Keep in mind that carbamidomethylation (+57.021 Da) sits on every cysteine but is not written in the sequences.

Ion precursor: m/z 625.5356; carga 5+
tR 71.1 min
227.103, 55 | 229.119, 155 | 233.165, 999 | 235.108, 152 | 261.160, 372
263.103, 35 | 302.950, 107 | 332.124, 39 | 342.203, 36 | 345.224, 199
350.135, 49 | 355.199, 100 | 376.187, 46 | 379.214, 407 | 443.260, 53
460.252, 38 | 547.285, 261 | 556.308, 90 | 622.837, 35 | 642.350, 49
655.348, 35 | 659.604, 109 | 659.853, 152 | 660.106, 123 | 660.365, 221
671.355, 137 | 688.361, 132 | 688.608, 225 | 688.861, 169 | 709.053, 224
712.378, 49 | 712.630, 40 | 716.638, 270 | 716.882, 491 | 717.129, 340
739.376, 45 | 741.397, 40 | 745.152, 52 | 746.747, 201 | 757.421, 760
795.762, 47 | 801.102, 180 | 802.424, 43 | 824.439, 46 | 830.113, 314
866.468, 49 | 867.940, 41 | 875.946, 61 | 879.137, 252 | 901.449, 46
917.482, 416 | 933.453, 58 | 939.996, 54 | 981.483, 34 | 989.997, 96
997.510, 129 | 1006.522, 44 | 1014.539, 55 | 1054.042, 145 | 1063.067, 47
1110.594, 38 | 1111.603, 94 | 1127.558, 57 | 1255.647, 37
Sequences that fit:
  FLIDFSYLLSKREGQAGSPEKPLSDLGR, firm, 99%
Modifications: none; Chemical formula: C141H223N37O43; Calculated monoisotopic mass: 3122.6400 Da; Mass error: +0.5 ppm; Bonds covered: 17 of 27; Order taken from the database: F1-L2, K11-A16, G17-S18, P19-E20, L26-R28
Peak identities: 227.103 [int(PE)]; 229.119 [int(ID)]; 233.165 [a2]; 235.108 [int(FS)]; 261.160 [b2]; 263.103 [int(DF)]; 332.124 [int(DFS-H2O)]; 342.203 [int(LID)]; 345.224 [y3]; 350.135 [int(DFS)]; 355.199 [int(PEK)]; 376.187 [int(IDF)]; 379.214 [y7++]; 443.260 [y8++]; 460.252 [y4]; 547.285 [y5]; 556.308 [y10++]; 642.350 [y18+++]; 655.348 [y13-NH3++]; 660.365 [y6]; 671.355 [y19+++]; 709.053 [y20+++]; 746.747 [y21+++]; 757.421 [y7]; 801.102 [y22+++]; 830.113 [y23+++]; 879.137 [y24+++]; 917.482 [y25+++]; 997.510 [y19-H2O++]; 1006.522 [y19++]; 1063.067 [y20++]; 1110.594 [y21-H2O++]; 1111.603 [y10]; 1255.647 [y12]

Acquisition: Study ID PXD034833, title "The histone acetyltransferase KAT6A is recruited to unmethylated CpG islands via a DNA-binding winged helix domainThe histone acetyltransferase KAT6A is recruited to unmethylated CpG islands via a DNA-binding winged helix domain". Species of origin: Homo sapiens. Recorded for this sample: strain: HEK293; material: cells; extract: FLAG immunoprecipitation. Cleavage enzyme: trypsin. Instrument: Q Exactive HF (fragmentation by HCD).